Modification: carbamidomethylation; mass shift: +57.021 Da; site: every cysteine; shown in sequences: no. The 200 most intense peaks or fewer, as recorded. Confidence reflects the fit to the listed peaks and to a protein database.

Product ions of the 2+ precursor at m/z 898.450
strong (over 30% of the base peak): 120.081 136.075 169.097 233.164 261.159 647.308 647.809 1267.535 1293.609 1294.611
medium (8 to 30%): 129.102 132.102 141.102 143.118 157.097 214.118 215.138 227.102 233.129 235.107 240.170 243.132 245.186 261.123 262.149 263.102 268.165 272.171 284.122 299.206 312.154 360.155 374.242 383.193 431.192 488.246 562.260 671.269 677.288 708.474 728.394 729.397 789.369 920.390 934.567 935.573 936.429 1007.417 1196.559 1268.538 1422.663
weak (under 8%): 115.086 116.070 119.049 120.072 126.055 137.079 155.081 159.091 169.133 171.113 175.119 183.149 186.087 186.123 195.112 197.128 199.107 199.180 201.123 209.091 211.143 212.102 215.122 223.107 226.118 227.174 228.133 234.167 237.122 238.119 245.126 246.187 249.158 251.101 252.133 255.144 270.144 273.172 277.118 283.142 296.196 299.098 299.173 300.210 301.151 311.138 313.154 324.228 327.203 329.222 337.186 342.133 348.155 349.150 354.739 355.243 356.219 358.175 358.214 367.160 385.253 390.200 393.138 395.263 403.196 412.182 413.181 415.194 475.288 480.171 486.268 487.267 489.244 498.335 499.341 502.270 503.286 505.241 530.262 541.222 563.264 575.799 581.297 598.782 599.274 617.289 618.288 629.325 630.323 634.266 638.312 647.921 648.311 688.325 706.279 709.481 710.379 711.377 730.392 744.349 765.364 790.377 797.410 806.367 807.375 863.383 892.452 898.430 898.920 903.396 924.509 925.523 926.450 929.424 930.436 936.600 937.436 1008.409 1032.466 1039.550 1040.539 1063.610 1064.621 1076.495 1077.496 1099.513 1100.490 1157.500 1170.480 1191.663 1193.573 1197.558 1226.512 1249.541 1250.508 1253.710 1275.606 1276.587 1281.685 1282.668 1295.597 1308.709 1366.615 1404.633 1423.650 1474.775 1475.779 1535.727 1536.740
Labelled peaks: 120.081 imm F, 136.075 imm Y, 137.079 imm Y 13C, 175.119 y_1+, 233.164 a_2+, 234.167 a_2+ 13C, 245.126 y_2-NH3+, 261.159 b_2+, 262.149 y_2+, 356.219 int IIE, 358.175 int PPY, 374.242 b_3+, 475.288 a_4+, 488.246 y_4+, 503.286 b_4+, 505.241 int PPYF, 598.782 y_10++, 599.274 y_5-H2O+, 617.289 y_5+, 647.308 y_11++, 647.809 y_11++ 13C, 648.311 y_11++ 13C2, 688.325 y_6+, 789.369 y_7+, 790.377 y_7+ 13C, 1099.513 y_9+, 1196.559 y_10+, 1197.558 y_10+ 13C, 1275.606 y_11-H2O+, 1276.587 y_11-NH3+, 1293.609 y_11+, 1294.611 y_11+ 13C, 1404.633 y_12-H2O+, 1422.663 y_12+, 1535.727 y_13+, 1536.740 y_13+ 13C
Hits:
- FIIEPPYFTAEPESR (confidence 99%)
Elemental formula: C85H122N18O25
Explained intensity: 38%
Taxon: Homo sapiens
Measured neutral mass: 1794.885 Da

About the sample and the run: The sample is from Homo sapiens. Conditions of this sample: material: urine; clinical group: healthy; extract: protein fraction (ultrafiltration retentate, digested); fraction: fraction 3-5; method: LC-MS/MS, Q Exactive. Precursors were fragmented using HCD.